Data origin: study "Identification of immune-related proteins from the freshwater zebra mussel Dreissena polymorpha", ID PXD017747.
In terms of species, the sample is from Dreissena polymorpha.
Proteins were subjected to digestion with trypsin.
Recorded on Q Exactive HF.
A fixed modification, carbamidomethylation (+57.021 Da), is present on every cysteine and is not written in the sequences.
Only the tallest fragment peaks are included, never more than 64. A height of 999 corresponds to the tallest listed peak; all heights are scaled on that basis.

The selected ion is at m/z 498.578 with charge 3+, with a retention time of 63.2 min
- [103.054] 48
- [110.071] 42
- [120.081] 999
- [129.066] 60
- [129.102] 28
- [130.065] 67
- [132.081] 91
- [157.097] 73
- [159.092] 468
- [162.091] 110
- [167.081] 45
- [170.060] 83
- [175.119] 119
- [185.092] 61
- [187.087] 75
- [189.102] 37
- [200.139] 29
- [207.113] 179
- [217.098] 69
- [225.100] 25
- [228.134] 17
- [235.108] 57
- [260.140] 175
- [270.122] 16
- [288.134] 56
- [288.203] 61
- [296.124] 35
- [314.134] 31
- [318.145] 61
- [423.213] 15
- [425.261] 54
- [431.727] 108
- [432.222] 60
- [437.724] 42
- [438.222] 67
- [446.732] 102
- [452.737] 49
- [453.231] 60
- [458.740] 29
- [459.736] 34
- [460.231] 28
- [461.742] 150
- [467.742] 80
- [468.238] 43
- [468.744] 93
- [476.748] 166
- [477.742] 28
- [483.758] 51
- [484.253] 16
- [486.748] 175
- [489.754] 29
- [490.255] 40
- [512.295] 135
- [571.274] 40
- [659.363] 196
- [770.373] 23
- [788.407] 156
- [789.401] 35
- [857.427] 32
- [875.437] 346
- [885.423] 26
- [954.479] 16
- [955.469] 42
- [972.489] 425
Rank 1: FSTWPSEFSHLR
ID confidence: 0.99
Elemental formula: C70H96N18O19 | Theoretical neutral mass: 1492.7099 Da | Share of listed intensity explained: 69% | Bond coverage: 9 of 11 | Order not shown by the fragments: F1-S2, T3-W4
Fragment matches: 110.071 imm. H | 120.081 imm. F | 157.097 internal PS-CO | 159.092 imm. W | 167.081 internal PS-H2O | 175.119 y1 | 185.092 internal PS | 207.113 a2 | 217.098 b2-H2O | 225.100 internal SH | 235.108 b2 | 260.140 internal TW-CO | 270.122 internal TW-H2O | 288.134 internal TW | 288.203 y2 | 296.124 internal PSE-H2O | 314.134 internal PSE | 318.145 b3-H2O | 425.261 y3 | 438.222 y7++ | 477.742 y8-H2O++ | 486.748 y8++ | 512.295 y4 | 571.274 y9-NH3++ | 659.363 y5 | 788.407 y6 | 857.427 y7-H2O | 875.437 y7 | 954.479 y8-H2O | 955.469 y8-NH3 | 972.489 y8